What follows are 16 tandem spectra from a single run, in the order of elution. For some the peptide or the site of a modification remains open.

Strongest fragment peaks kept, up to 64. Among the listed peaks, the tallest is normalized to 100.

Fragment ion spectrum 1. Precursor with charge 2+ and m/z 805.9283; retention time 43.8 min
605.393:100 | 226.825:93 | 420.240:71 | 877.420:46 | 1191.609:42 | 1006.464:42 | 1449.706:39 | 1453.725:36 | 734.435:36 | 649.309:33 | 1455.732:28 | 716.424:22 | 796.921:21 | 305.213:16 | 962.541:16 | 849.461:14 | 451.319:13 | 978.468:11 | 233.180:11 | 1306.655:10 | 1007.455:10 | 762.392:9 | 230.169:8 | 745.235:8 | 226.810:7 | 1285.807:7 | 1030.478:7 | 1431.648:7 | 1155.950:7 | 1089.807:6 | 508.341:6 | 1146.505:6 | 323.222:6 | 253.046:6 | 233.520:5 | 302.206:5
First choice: (+304.21)-N(+0.98)GGDIDEPGK(+304.21)
Confidence: near certain
Other possibilities: none found
Bonds covered: 7 of 9; Protein: Lysine--tRNA ligase (lysS, Q6MKP9)
Peak labels:
y1 +K(+304.21)	451.32
y2 +G	508.34
y3 +P	605.39
y4 +E	734.44
y5 +D	849.46
y6 +I	962.54
y9 +GGD	1191.61
b1 +(+304.21)-N(+0.98)	420.24
b4 +GGD	649.31
b5 +I	762.39
b6 +D	877.42
b7 +E	1006.46
y4-H2O	716.42
a7	978.47
prec-H2O++	796.92
tag ion	305.21

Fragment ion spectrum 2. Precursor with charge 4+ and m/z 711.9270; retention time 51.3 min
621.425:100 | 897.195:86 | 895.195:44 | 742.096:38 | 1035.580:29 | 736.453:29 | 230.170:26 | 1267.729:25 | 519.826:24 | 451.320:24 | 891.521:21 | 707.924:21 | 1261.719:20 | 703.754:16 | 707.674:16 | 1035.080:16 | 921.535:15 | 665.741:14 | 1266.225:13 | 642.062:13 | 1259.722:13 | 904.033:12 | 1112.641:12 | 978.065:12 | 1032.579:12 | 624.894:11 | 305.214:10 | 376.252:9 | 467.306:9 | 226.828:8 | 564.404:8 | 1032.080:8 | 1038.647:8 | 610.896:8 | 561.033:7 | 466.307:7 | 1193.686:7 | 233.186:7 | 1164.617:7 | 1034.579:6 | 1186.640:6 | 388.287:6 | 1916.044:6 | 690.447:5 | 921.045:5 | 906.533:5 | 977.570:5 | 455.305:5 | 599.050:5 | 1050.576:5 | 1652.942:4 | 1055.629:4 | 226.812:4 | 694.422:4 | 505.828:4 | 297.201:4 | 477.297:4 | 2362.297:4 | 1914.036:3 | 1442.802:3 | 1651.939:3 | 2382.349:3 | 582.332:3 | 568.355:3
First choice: (+304.21)-ATK(+304.21)EPIK(+304.21)NEANN(+0.98)GLK(+304.21)
Confidence: near certain
Other possibilities: none found
Bonds covered: 14 of 14
Peak labels:
y1 +K(+304.21)	451.32
y2 +L	564.40
y3 +G	621.43
y4 +N(+0.98)	736.45
y6 +AN	921.54
y7 +E	1050.58
y8 +N	1164.62
y11++ +PIK(+304.21)	904.03
b1 +(+304.21)-A	376.25
b2 +T	477.30
b3++ +K(+304.21)	455.31
b4 +E	1038.65
b4++	519.83
b5++ +P	568.36
b6++ +I	624.89
b7+++ +K(+304.21)	561.03
b8+++ +N	599.05
b9+++ +E	642.06
b10+++ +A	665.74
b11+++ +N	703.75
b12++ +N(+0.98)	1112.64
b12+++	742.10
prec-NH3++++	707.67
tag ion	305.21
prec-NH3++++ 13C	707.92

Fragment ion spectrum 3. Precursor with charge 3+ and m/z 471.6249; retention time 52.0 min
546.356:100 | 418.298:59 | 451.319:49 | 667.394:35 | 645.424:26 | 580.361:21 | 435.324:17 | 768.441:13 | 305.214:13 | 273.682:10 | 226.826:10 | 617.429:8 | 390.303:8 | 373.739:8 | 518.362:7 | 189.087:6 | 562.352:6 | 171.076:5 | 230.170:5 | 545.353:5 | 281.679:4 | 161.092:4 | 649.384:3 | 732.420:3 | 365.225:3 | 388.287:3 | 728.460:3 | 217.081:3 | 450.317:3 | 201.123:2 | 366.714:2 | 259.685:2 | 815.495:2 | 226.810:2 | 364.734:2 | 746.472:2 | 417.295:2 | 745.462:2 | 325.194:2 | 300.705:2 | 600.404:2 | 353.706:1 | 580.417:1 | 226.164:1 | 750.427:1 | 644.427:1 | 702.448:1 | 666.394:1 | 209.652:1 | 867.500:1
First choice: (+304.21)-LQVTSEK(+304.21)
Confidence: near certain
Other possibilities: none found
Bonds covered: 6 of 6
Peak labels:
y1 +K(+304.21)	451.32
y1++	226.16
y2 +E	580.36
y3 +S	667.39
y4 +T	768.44
b1 +(+304.21)-L	418.30
b2 +Q	546.36
b3 +V	645.42
b4 +T	746.47
y2-H2O	562.35
y2-H2O++	281.68
y3-H2O	649.38
y3-H2O++	325.19
y4-H2O	750.43
b4-H2O	728.46
b5-H2O	815.50
a1	390.30
a2	518.36
a3	617.43
internal-TS-CO	161.09
internal-TS-H2O	171.08
internal-TS	189.09
internal-VT	201.12
internal-SE	217.08
tag ion	305.21

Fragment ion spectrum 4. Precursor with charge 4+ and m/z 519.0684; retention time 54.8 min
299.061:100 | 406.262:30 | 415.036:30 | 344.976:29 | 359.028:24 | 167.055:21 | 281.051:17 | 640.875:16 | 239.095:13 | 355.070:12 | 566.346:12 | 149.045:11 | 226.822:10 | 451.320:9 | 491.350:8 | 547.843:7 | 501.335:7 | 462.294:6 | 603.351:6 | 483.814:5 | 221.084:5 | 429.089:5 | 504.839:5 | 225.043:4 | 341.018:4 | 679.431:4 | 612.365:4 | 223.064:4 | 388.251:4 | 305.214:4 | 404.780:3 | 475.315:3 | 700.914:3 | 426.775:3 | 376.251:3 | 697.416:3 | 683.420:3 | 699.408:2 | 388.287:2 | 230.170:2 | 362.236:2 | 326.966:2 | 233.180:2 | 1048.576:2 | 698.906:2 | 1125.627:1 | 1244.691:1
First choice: (+304.21)-AK(+304.21)GTQEGLLDK(+304.21) with an M+1 precursor
Confidence: near certain
Other possibilities: none found
Bonds covered: 9 of 10; Protein: Methylisocitrate lyase (Bd2502, Q6MKA5)
Peak labels:
y1 +K(+304.21)	451.32
y2 +D	566.35
y3 +L	679.43
b1 +(+304.21)-A	376.25
b2++ +K(+304.21)	404.78
b4++ +GT	483.81
b5++ +Q	547.84
b6++ +E	612.37
b7++ +G	640.88
b8++ +L	697.42
y4-NH3++	388.25
tag ion	305.21

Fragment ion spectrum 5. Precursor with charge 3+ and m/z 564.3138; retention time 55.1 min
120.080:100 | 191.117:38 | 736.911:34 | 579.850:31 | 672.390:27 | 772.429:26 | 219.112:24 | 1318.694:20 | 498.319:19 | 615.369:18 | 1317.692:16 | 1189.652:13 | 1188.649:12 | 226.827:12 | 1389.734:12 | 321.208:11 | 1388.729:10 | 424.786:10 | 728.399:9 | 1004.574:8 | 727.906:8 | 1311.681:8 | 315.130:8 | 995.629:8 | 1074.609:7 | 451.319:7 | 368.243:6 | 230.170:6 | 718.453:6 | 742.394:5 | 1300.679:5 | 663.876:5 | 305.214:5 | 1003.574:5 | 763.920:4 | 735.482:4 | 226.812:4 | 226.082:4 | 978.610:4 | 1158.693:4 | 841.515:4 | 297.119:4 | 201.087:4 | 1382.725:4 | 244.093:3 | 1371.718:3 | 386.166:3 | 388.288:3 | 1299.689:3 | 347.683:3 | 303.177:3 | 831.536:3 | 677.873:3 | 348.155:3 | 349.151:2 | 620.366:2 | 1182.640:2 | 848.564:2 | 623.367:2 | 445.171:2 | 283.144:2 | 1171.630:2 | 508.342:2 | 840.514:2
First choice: FAENAYFIK(+304.21)QR
Confidence: near certain
Other possibilities: none found
Bonds covered: 9 of 10
Peak labels:
y2 +QR	303.18
y3 +K(+304.21)	735.48
y3++	368.24
y4 +I	848.56
y4++	424.79
y5 +F	995.63
y5++	498.32
y6 +Y	1158.69
y6++	579.85
y7++ +A	615.37
y8++ +N	672.39
y9++ +E	736.91
y10++ +A	772.43
b2 +FA	219.11
b3 +E	348.16
y3-NH3	718.45
y4-NH3	831.54
y5-NH3	978.61
y8-NH3++	663.88
y9-H2O++	727.91
y9-NH3++	728.40
y10-NH3++	763.92
b4-NH3	445.17
b9-NH3	1371.72
a2	191.12
internal-AE	201.09
internal-EN-H2O	226.08
internal-EN	244.09
internal-AEN-H2O	297.12
internal-AEN	315.13
internal-NAY	349.15
internal-AENA	386.17
imm F	120.08
tag ion	305.21

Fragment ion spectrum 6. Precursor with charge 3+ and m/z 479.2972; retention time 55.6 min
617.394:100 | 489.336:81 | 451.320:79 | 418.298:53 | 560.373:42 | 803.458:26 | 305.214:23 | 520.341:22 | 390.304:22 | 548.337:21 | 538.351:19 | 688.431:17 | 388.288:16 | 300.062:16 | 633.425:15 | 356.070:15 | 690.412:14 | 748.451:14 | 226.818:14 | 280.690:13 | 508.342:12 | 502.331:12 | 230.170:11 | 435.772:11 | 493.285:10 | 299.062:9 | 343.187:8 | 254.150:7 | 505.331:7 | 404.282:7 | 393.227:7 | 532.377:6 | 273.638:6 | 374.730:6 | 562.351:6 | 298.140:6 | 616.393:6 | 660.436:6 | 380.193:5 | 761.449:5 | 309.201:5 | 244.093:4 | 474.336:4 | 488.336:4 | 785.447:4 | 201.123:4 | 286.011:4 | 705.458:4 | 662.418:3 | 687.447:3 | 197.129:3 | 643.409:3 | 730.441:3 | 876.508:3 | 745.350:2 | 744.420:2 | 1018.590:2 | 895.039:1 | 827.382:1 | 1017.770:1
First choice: (+304.21)-IAAGADIS(-18.01)K(+304.21)
Confidence: very likely
Other possibilities: none found
Bonds covered: 8 of 8
Peak labels:
y1 +K(+304.21)	451.32
y2 +S(-18.01)	520.34
y3 +I	633.43
y4 +D	748.45
y4++	374.73
y6 +GA	876.51
y8 +AA	1018.59
b1 +(+304.21)-I	418.30
b2 +A	489.34
b3 +A	560.37
b4 +G	617.39
b5 +A	688.43
b6 +D	803.46
y2-H2O	502.33
y3-NH3	616.39
y4-H2O	730.44
b6-H2O	785.45
a1	390.30
a3	532.38
a5	660.44
internal-GAD	244.09
internal-DIS(-18.01)	298.14
tag ion	305.21

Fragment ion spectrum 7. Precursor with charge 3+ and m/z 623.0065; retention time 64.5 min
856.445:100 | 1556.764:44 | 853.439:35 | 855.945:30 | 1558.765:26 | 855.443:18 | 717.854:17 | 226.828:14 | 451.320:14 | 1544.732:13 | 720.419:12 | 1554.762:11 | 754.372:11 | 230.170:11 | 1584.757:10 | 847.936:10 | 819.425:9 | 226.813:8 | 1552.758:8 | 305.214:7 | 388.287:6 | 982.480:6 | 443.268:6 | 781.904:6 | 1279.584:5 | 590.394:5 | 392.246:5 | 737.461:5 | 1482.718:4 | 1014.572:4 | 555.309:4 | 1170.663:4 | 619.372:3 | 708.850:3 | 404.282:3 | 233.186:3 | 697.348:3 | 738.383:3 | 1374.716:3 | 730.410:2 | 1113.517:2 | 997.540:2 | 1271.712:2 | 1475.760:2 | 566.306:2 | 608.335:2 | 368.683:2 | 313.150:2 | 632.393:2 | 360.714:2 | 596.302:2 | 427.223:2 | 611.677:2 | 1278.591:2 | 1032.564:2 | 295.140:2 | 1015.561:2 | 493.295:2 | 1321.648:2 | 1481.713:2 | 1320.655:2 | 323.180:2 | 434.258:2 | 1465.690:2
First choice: none found

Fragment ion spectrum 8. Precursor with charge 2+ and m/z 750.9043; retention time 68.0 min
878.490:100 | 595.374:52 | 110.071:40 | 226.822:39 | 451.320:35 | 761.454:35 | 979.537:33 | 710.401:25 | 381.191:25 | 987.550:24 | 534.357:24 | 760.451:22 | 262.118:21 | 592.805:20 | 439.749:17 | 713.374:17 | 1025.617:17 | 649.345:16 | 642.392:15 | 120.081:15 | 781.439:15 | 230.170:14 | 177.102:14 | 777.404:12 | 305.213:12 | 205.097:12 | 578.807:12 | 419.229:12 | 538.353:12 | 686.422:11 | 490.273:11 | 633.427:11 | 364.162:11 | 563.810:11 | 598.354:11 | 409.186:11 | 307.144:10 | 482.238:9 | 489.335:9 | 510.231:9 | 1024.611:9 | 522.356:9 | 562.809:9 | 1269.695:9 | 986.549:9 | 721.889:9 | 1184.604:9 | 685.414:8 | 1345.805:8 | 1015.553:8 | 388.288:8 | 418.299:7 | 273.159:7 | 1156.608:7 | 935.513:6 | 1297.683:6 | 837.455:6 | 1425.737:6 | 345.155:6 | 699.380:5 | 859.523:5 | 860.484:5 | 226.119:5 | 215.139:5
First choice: GFGFITPADGSK(+304.21)
Confidence: near certain
Other possibilities: none found
Bonds covered: 10 of 11
Peak labels:
y1 +K(+304.21)	451.32
y2 +S	538.35
y3 +G	595.37
y4 +D	710.40
y5 +A	781.44
y6 +P	878.49
y6++	439.75
y7 +T	979.54
y7++	490.27
b2 +GF	205.10
b3 +G	262.12
b4 +F	409.19
y6-H2O	860.48
a2	177.10
a4	381.19
internal-GFIT	419.23
imm F	120.08
tag ion	305.21

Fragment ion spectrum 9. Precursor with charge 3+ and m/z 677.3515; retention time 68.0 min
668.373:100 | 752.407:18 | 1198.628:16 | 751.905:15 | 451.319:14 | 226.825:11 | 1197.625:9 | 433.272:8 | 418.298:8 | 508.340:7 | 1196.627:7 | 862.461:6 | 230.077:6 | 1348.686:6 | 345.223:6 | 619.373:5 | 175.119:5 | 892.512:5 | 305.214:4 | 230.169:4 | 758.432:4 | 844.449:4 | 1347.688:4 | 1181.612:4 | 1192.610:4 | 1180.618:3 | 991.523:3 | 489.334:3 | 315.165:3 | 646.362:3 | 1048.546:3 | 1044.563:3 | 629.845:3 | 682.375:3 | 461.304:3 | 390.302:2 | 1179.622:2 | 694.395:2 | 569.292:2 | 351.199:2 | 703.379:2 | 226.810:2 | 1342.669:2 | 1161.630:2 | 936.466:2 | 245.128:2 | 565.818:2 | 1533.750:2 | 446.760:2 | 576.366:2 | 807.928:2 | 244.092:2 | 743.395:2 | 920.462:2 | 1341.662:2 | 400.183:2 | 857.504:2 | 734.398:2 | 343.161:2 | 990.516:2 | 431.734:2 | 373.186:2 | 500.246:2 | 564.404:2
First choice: GGDLGQPFQFK(+304.21)NFRD
Confidence: very likely
Other possibilities: none found
Bonds covered: 7 of 14
Peak labels:
y6++	565.82
y7++ +Q	629.85
y8++ +F	703.38
y9++ +P	751.91
y11++ +GQ	844.45
b3 +GGD	230.08
b4 +L	343.16
b5 +G	400.18
y9-NH3++	743.40
a4	315.17
tag ion	305.21
y9++ 13C	752.41

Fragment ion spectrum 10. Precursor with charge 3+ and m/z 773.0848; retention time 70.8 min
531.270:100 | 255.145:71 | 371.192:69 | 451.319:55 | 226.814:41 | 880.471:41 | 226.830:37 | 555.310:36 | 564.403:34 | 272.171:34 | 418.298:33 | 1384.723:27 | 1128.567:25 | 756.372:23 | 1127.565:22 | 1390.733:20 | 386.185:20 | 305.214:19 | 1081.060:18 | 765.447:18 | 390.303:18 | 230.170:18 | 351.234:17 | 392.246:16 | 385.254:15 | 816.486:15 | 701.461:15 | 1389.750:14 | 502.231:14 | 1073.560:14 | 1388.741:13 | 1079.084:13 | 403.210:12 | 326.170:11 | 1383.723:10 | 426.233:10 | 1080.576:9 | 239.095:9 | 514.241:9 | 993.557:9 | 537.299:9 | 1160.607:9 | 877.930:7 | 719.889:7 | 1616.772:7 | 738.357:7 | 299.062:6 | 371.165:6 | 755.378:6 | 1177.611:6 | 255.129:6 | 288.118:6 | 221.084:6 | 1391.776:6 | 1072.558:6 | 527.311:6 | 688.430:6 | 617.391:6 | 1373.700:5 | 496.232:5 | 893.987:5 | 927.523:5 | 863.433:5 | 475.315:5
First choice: (+304.21)-SYPLDIHNEQDHLK(+304.21)
Confidence: likely
Other possibilities: none found
Peak labels:
y1 +K(+304.21)	451.32
y2 +L	564.40
y3 +H	701.46
y3++	351.23
y4 +D	816.49
y6++ +EQ	537.30
b1 +(+304.21)-S	392.25
b2 +Y	555.31
b4 +PL	765.45
b5 +D	880.47
b6 +I	993.56
b9 +HNE	1373.70
b11 +QD	1616.77
y5-NH3	927.52
a2	527.31
internal-PLD	326.17
tag ion	305.21

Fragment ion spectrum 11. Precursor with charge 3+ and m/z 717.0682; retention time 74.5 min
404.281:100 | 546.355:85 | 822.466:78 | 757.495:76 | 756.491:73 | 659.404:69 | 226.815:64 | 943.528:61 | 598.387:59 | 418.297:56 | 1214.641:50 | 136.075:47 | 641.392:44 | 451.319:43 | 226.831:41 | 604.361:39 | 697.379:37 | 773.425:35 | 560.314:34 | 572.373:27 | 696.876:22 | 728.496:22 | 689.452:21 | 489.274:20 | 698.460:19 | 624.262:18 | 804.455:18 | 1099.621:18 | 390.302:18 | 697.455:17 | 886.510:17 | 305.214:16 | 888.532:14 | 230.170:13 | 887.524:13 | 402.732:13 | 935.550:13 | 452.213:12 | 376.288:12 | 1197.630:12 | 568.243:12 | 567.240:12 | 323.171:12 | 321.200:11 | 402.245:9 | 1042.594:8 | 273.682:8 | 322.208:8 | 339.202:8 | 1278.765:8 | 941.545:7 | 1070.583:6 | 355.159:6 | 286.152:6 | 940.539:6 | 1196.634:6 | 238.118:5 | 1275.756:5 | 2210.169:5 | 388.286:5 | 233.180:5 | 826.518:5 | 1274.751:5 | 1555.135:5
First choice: (+304.21)-VPASYIN(+0.98)GVGLNVASVQR
Confidence: very likely
Other possibilities: none found
Bonds covered: 13 of 17; Protein: Right handed beta helix domain-containing protein (Bd1141, Q6MNU3)
Peak labels:
y3 +VQR	402.25
y4 +S	489.27
y5 +A	560.31
y7 +NV	773.43
y8 +L	886.51
y9 +G	943.53
y10 +V	1042.59
y11 +G	1099.62
y12 +N(+0.98)	1214.64
b1 +(+304.21)-V	404.28
b3 +PA	572.37
b4 +S	659.40
b5 +Y	822.47
b6 +I	935.55
y2-NH3	286.15
y12-H2O	1196.63
y12-NH3	1197.63
b4-H2O	641.39
b5-H2O	804.46
a1	376.29
imm Y	136.08
tag ion	305.21

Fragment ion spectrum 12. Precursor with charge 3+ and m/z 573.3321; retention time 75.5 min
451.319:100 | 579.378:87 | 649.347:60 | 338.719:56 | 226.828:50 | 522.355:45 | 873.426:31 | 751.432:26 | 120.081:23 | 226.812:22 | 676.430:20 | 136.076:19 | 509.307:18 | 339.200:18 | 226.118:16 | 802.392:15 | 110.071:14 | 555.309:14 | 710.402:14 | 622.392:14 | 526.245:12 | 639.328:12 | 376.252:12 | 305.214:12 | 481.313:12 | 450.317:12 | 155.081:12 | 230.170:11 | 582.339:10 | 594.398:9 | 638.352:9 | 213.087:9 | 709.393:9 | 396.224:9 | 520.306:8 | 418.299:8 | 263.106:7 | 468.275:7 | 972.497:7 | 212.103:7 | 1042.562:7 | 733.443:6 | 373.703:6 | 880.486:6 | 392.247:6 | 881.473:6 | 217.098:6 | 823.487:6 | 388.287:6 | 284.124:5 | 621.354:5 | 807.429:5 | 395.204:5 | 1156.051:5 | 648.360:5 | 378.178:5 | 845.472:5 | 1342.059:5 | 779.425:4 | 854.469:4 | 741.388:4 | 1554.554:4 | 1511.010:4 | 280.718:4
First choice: LPQLGIEFSGPGAK(+304.21)
Confidence: near certain
Other possibilities: none found
Bonds covered: 8 of 13
Peak labels:
y1 +K(+304.21)	451.32
y2 +A	522.36
y3 +G	579.38
y4 +P	676.43
y4++	338.72
b3 +LPQ	339.20
b5 +LG	509.31
b6 +I	622.39
b7 +E	751.43
b10 +FSG	1042.56
b8-H2O	880.49
b8-NH3	881.47
a5	481.31
a6	594.40
internal-GP	155.08
internal-GPG	212.10
internal-PQ	226.12
internal-PQLG	396.22
internal-PQLGIE	638.35
imm F	120.08
tag ion	305.21

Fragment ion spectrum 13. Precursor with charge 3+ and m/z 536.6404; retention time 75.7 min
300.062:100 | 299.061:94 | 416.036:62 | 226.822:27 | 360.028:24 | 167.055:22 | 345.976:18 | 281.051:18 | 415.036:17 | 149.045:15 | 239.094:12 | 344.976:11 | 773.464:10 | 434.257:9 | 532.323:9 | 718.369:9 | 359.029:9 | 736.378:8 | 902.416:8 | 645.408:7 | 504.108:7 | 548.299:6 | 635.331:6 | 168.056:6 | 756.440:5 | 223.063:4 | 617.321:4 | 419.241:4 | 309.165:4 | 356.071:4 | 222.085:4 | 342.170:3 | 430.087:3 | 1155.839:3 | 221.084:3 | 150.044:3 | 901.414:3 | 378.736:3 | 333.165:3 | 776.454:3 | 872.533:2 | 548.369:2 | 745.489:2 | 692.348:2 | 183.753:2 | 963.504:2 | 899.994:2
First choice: (+304.21)-ENSTVQLIRPF
Confidence: very likely
Other possibilities: none found
Bonds covered: 8 of 10; Protein: ABC-type multidrug transport system substrate-binding protein (Bd1770, Q6MM72)
Peak labels:
y3 +RPF	419.24
y4 +I	532.32
y5 +L	645.41
y6 +Q	773.46
y7 +V	872.53
b1 +(+304.21)-E	434.26
b2 +N	548.30
b3 +S	635.33
b4 +T	736.38
b6 +VQ	963.50
y6-NH3	756.44
b3-H2O	617.32
b4-H2O	718.37

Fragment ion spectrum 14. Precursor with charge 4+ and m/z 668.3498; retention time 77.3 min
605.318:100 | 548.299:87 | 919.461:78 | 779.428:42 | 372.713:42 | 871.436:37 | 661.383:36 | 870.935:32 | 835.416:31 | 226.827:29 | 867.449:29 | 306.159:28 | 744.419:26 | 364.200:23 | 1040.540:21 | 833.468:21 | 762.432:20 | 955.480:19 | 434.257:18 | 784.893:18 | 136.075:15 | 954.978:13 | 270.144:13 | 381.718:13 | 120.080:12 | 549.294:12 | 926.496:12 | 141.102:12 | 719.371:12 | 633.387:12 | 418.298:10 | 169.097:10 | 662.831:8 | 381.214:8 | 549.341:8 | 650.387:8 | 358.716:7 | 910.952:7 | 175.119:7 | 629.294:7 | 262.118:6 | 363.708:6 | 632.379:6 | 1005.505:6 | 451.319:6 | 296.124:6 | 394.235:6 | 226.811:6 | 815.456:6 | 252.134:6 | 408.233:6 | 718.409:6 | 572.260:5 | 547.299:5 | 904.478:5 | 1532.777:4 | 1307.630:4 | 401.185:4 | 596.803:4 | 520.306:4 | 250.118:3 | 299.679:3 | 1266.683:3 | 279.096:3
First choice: (+304.21)-Q(+0.98)NLTAPATMIDWRPVVHEMR
Confidence: near certain
Other possibilities: none found
Bonds covered: 15 of 19
Peak labels:
y1 +R	175.12
y2 +M	306.16
y4 +HE	572.26
y7 +PVV	867.45
y9++ +WR	605.32
y10++ +D	662.83
y11++ +I	719.37
y12++ +M	784.89
y13++ +T	835.42
y14++ +A	870.94
y15++ +P	919.46
y16++ +A	954.98
y17++ +T	1005.51
b1 +(+304.21)-Q(+0.98)	434.26
b2 +N	548.30
b3 +L	661.38
b4 +T	762.43
b5 +A	833.47
y9-NH3++	596.80
y10-NH3	1307.63
y15-NH3++	910.95
b4-H2O	744.42
b5-H2O	815.46
a2	520.31
a3	633.39
internal-AP-CO	141.10
internal-AP	169.10
internal-TAP-H2O	252.13
internal-TAP	270.14
internal-PATM	401.19
internal-PATMID	629.29
y14++ 13C	871.44
y16++ 13C	955.48

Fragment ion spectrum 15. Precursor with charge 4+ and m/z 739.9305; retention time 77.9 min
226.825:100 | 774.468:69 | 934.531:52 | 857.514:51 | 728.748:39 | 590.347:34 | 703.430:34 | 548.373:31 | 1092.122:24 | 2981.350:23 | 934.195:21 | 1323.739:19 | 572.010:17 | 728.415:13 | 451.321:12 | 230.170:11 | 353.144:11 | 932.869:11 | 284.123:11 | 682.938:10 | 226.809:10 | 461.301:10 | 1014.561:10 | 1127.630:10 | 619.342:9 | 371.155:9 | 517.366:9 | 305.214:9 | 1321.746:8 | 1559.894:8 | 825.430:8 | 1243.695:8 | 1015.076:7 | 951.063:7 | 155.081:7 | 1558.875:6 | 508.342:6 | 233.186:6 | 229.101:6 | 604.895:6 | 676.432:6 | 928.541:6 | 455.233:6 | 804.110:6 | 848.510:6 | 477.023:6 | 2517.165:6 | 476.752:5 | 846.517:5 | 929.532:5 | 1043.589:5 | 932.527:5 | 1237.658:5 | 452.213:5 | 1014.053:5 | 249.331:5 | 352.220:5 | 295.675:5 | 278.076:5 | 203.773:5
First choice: unknown

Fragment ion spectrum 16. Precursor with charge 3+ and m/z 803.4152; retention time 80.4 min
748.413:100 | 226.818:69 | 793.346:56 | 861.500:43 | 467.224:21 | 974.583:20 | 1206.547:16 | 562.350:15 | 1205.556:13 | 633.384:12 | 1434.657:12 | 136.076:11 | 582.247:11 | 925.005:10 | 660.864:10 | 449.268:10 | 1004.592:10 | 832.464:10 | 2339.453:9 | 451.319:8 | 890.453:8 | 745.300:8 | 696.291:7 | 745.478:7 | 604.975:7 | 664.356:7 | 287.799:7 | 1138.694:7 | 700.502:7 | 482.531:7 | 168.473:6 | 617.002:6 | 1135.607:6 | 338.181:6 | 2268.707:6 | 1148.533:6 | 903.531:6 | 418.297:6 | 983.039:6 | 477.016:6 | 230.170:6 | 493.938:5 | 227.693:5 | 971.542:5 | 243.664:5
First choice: (+304.21)-GSLADILTQGNLQPNN(+0.98)EYR
Confidence: near certain
Other possibilities: none found
Bonds covered: 13 of 18; Protein: Acetylornithine/succinyldiaminopimelate aminotransferase (argD, Q6MRF9)
Peak labels:
y2 +YR	338.18
y3 +E	467.22
y4 +N(+0.98)	582.25
y5 +N	696.29
y6 +P	793.35
y9 +NLQ	1148.53
y10 +G	1205.56
y12 +TQ	1434.66
b2 +(+304.21)-GS	449.27
b3 +L	562.35
b4 +A	633.38
b5 +D	748.41
b6 +I	861.50
b7 +L	974.58
imm Y	136.08

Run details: Digestion was done with trypsin. Spectra from Orbitrap Fusion Lumos.